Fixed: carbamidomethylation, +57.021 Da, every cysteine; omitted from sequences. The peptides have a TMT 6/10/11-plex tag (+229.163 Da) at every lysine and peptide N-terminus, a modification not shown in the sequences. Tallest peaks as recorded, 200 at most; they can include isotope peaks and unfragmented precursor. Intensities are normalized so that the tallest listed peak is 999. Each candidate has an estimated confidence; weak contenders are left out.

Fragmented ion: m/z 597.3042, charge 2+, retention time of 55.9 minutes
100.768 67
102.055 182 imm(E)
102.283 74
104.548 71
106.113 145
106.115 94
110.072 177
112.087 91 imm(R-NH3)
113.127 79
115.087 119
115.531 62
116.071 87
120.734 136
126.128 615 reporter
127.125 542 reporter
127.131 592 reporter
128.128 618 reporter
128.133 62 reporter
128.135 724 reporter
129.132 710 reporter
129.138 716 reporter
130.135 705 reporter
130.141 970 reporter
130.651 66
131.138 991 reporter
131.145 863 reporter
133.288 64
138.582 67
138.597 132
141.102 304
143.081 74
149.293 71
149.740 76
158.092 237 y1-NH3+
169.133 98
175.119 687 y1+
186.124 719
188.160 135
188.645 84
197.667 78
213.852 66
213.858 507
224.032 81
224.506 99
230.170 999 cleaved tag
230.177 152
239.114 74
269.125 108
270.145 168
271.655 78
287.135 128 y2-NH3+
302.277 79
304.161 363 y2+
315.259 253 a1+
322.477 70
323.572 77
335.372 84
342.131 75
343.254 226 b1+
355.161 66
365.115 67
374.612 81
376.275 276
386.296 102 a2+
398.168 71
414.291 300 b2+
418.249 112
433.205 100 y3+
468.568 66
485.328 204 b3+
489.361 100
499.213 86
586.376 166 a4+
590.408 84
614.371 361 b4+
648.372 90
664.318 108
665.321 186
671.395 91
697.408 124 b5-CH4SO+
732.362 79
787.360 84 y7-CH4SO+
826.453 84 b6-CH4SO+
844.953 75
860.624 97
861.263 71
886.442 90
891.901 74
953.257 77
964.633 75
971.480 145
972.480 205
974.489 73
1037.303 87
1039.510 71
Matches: {"LAAEM[+15.9949]EER": 0.99}
Modified residues: oxidation on M5
Chemical formula: C46[13C]4H85N12[15N]O18S
Calculated monoisotopic mass: 1192.5961 Da
Order not shown by the fragments: none

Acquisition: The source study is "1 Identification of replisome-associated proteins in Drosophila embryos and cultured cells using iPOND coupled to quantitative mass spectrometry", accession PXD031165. Sample from Drosophila melanogaster. Sample conditions: material: whole embryos; time: 3-5 h after egg laying (post-MZT); extract: iPOND streptavidin pull-down of EdU-labelled nascent chromatin; multiplexed conditions: EdU pulse and thymidine chase replicates. The protease here was trypsin. Fragmentation used: HCD.